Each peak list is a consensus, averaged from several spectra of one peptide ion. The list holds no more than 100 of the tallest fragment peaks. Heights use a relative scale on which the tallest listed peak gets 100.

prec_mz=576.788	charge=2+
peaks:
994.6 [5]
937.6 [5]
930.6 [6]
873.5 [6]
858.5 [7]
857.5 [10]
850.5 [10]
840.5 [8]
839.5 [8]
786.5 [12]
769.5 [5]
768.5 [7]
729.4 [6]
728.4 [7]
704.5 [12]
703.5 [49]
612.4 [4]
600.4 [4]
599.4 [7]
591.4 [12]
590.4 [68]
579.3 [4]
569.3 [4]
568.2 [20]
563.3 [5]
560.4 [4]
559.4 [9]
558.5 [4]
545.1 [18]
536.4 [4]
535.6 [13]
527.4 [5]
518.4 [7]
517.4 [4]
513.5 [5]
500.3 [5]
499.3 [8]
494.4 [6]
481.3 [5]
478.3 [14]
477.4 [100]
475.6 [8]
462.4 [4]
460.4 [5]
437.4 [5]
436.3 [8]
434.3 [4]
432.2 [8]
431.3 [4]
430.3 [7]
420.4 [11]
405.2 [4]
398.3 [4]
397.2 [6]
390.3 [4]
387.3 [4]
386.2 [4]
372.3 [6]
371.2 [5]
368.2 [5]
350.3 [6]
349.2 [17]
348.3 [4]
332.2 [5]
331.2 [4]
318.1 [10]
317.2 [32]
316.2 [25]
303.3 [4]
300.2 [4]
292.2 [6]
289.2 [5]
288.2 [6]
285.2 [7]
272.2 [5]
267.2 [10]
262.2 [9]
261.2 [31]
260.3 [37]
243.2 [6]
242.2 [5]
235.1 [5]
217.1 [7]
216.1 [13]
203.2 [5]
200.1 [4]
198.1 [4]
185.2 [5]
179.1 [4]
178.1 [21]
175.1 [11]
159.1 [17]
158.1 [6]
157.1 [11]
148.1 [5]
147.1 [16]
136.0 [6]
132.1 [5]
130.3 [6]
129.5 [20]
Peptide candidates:
1) TGGSM[+15.9949]LLGASSR | 0.99
Modifications: oxidation on M5 | Chemical formula: C45H81N15O18S | Theoretical neutral mass: 1151.5605 Da | Matched intensity: 44%
What each peak is: 477.4 is y5, 590.4 is y6, 703.5 is y7, 568.2 is parent-H2O²⁺, 159.1 is b2, 349.2 is y3, 478.3 is y5 M+1, 216.1 is b3, 786.5 is b9-H2O, 591.4 is y6 M+1, 704.5 is y7 M+1, 175.1 is y1, 157.1 is y1-H2O, 420.4 is y4, 850.5 is y8, 262.2 is y2, 432.2 is b5-H2O, 285.2 is b4-H2O, 873.5 is b10-H2O, 350.3 is y3 M+1, 563.3 is b6, 994.6 is y10, 937.6 is y9, 332.2 is y3-NH3, 198.1 is b3-H2O, 331.2 is y3-H2O, 303.3 is b4

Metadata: Origin (species): Zea mays. Fragmentation: HCD. Expect fragment mass errors of up to 0.5 m/z.